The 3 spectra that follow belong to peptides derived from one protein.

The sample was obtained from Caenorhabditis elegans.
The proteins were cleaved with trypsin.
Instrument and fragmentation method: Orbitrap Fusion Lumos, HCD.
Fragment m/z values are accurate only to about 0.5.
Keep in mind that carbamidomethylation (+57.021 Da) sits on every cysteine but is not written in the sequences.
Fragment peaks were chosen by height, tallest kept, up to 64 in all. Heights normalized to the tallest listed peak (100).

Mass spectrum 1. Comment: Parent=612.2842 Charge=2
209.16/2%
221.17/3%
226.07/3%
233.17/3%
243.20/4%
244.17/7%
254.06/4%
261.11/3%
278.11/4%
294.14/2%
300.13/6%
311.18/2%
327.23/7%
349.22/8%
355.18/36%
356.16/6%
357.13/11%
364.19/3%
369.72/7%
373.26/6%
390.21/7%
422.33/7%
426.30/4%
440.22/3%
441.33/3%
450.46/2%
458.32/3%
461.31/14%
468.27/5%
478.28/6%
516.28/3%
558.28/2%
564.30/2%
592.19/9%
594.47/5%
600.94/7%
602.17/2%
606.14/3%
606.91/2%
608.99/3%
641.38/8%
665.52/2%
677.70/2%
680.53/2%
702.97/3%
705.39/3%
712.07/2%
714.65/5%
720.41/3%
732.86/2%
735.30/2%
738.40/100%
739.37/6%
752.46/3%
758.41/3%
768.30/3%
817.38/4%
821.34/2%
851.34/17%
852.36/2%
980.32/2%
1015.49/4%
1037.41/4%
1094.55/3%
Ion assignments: {"226.07": "b3-H2O+", "244.17": "b3+", "278.11": "y2+", "349.22": "y3+", "355.18": "b4-H2O+", "369.72": "y6++", "373.26": "b4+", "426.30": "y7++", "461.31": "y4-NH3+", "468.27": "b5-H2O+", "478.28": "y4+", "641.38": "y5+", "720.41": "y6-H2O+", "738.40": "y6+", "739.37": "y6+ iso1", "851.34": "y7+", "852.36": "y7+ iso1", "1094.55": "y10+"}
Ranked matches:
- EGGELPYEAMK - 0.99

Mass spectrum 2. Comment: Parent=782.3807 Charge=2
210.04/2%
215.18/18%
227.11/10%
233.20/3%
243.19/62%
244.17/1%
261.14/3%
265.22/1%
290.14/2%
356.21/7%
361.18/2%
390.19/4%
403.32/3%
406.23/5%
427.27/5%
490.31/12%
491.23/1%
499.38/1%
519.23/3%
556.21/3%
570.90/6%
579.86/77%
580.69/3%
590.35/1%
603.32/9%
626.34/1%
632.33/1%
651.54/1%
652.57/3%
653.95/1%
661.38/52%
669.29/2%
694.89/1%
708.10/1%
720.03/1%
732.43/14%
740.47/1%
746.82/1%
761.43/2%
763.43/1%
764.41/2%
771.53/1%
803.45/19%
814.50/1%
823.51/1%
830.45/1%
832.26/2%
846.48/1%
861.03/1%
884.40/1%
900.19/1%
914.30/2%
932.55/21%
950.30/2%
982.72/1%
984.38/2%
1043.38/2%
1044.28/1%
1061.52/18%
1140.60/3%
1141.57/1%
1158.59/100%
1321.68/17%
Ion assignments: {"215.18": "a2+", "243.19": "b2+", "290.14": "y2+", "403.32": "y3+", "406.23": "b3+", "490.31": "y4+", "491.23": "y4+ iso1", "570.90": "y10-H2O++", "579.86": "y10++", "603.32": "y5+", "652.57": "y11-H2O++", "661.38": "y11++", "732.43": "y6+", "803.45": "y7+", "932.55": "y8+", "1061.52": "y9+", "1140.60": "y10-H2O+", "1158.59": "y10+", "1321.68": "y11+"}
Ranked matches:
- LEYPEEAEISLDR - 0.99

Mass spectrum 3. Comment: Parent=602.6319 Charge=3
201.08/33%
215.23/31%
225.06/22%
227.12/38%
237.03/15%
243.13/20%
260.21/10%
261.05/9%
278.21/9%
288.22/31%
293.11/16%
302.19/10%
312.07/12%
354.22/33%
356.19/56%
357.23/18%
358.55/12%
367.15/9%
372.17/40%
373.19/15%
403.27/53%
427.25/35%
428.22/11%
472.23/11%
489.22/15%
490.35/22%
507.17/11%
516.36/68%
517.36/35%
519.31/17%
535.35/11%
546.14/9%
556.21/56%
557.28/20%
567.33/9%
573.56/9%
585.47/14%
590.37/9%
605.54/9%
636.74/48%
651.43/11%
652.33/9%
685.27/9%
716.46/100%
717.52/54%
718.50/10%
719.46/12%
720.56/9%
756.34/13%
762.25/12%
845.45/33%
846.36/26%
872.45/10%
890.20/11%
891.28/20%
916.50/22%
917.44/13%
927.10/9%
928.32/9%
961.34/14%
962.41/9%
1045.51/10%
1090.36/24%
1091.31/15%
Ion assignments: {"215.23": "a2+", "243.13": "b2+", "288.22": "y2+", "302.19": "y5++", "372.17": "b3+", "403.27": "y3+", "472.23": "b8-H2O++", "516.36": "y4+", "535.35": "b4+", "636.74": "y11++ or b11-H2O++", "716.46": "y6+", "717.52": "y6+ iso1", "845.45": "y7+", "916.50": "y8+", "917.44": "y8+ iso1", "961.34": "b8+", "962.41": "b8+ iso1", "1045.51": "y9+", "1090.36": "b9+", "1091.31": "b9+ iso1"}
Ranked matches:
- ELEYPEEAEISLDRL - 0.99

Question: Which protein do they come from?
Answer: Protein unc-87 (unc-87, P37806).

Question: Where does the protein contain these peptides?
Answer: EGGELPYEAMK (501-511), ELEYPEEAEISLDRL (551-565), LEYPEEAEISLDR (552-564).

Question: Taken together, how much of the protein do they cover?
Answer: They account for 26 of the protein's 565 residues (5%).